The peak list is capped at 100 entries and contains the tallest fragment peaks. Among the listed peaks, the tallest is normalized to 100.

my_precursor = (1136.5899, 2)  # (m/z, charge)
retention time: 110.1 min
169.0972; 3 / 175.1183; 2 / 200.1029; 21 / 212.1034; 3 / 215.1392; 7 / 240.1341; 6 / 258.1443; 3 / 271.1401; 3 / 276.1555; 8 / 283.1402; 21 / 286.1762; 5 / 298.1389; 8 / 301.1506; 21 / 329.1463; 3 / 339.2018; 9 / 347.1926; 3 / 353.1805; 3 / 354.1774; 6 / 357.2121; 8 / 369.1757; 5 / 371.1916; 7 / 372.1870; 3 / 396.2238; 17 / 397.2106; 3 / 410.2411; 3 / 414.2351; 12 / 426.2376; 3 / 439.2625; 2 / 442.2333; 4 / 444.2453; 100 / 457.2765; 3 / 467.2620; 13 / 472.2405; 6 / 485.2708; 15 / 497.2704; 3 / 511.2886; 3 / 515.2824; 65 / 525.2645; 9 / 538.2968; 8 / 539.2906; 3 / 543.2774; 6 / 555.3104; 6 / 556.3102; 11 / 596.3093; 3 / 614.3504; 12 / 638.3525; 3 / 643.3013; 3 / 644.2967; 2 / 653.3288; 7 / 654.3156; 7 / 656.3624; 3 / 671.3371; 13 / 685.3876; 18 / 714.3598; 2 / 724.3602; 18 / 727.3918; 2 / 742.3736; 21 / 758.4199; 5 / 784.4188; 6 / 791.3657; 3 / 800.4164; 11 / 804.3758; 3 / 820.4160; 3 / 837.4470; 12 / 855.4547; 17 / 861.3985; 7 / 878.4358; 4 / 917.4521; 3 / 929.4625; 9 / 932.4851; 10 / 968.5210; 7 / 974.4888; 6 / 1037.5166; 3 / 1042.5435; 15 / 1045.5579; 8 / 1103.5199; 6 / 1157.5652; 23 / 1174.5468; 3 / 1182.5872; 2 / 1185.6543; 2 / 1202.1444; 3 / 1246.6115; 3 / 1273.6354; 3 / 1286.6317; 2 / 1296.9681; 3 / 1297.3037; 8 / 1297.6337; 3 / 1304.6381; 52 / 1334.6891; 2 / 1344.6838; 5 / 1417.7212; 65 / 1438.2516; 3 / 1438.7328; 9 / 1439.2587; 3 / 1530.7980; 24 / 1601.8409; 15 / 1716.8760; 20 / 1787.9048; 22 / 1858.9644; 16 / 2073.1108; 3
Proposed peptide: AQTLAADAIIFDLEDAVAPAEK (almost certain, 99%)
Mods: none
Elemental formula: C101H162N24O35
Calculated mass: 2271.1634 Da
Species: Paracoccus denitrificans
Stretches of unproven order: A1-Q2, E21-K22
Marked peaks:
  169.0972 int. AP
  200.1029 b2
  215.1392 int. TL
  240.1341 int. APA
  258.1443 y2-H2O
  276.1555 y2
  283.1402 b3-H2O
  286.1762 int. TLA
  298.1389 int. PAE
  301.1506 b3
  329.1463 int. AADA
  339.2018 int. AVAP
  347.1926 y3
  357.2121 int. TLAA
  369.1757 int. APAE
  371.1916 int. LAAD
  396.2238 b4-H2O
  397.2106 b4-NH3
  414.2351 b4
  426.2376 y4-H2O
  444.2453 y4
  457.2765 a5
  467.2620 b5-H2O
  485.2708 b5
  497.2704 y5-H2O
  515.2824 y5
  538.2968 b6-H2O
  556.3102 b6
  614.3504 y6
  653.3288 b7-H2O
  654.3156 b7-NH3
  671.3371 b7
  685.3876 y7
  724.3602 b8-H2O
  742.3736 b8
  800.4164 y8
  837.4470 b9-H2O
  855.4547 b9
  929.4625 y9
  1042.5435 y10
  1157.5652 y11
  1286.6317 y12-H2O
  1304.6381 y12
  1417.7212 y13
  1530.7980 y14
  1601.8409 y15
  1716.8760 y16
  1787.9048 y17

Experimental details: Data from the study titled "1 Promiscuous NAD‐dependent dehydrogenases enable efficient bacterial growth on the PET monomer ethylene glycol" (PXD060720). Sample: Paracoccus denitrificans SD1. Recorded for this sample: material: cells. Enzyme: trypsin. The peptide ions were fragmented by HCD; the mass spectrometer was Orbitrap Exploris 480.